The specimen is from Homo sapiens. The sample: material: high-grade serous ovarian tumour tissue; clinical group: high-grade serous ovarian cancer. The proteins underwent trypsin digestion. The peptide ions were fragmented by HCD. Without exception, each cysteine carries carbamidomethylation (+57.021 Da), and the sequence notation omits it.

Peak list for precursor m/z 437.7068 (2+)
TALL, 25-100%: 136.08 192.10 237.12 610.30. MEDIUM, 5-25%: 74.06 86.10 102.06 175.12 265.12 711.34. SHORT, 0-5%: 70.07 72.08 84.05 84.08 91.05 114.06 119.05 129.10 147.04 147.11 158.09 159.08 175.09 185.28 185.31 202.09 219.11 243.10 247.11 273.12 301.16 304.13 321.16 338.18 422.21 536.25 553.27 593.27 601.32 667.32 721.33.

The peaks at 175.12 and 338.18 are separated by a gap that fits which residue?
The step is 163.06; tyrosine (Y) has residue mass 163.06 and matches it.

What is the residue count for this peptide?
Peptide length = 7 residues.

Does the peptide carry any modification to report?
Negative.

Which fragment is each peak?
immonium T: 74.06
immonium Y: 136.08
y(1)-NH3: 158.09
int. TG: 159.08
y(1): 175.12
a(2): 237.12
b(2)-H2O: 247.11
b(2): 265.12
int. TGN: 273.12
b(3)-H2O: 304.13
y(2)-NH3: 321.16
y(2): 338.18
y(3)-NH3: 422.21
y(4)-NH3: 536.25
y(4): 553.27
y(5)-NH3: 593.27
y(5): 610.30
y(6): 711.34

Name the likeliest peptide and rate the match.
YTGNTYR 99%